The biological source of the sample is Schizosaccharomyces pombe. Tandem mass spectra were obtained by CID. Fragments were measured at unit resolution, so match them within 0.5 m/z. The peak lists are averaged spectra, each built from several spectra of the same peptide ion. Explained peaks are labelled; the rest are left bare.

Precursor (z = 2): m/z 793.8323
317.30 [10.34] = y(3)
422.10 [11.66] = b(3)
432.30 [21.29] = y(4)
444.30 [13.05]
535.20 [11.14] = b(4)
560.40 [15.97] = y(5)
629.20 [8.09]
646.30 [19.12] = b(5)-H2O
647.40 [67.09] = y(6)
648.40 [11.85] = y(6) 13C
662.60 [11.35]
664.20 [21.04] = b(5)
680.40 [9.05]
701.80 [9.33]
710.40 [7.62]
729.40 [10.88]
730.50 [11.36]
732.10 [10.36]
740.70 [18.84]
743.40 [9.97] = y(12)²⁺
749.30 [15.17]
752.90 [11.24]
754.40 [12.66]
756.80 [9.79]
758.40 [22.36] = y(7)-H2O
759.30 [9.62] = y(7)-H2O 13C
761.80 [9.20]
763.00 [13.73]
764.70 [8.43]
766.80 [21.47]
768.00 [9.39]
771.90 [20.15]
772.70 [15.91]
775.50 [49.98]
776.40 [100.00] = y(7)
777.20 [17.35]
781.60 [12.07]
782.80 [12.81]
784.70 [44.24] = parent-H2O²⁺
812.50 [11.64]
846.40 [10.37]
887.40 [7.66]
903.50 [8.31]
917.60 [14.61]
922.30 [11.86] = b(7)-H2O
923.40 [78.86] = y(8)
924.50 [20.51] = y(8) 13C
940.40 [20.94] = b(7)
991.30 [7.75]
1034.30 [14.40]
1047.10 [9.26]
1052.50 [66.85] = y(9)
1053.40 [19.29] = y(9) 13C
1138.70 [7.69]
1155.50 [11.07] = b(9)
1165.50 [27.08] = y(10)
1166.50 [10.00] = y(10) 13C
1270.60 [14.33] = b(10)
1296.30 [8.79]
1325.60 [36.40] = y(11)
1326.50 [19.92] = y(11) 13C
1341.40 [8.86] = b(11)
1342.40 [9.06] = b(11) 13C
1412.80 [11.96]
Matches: {"TC[+57.0215]C[+57.0215]IEFESQDAAR": "firm"}
Chemical formula: C63H99N19O25S2
Share of listed intensity explained: 61%
From protein: U1 snRNP-associated protein usp109 (usp109, O94621)
Protein's organism: Schizosaccharomyces pombe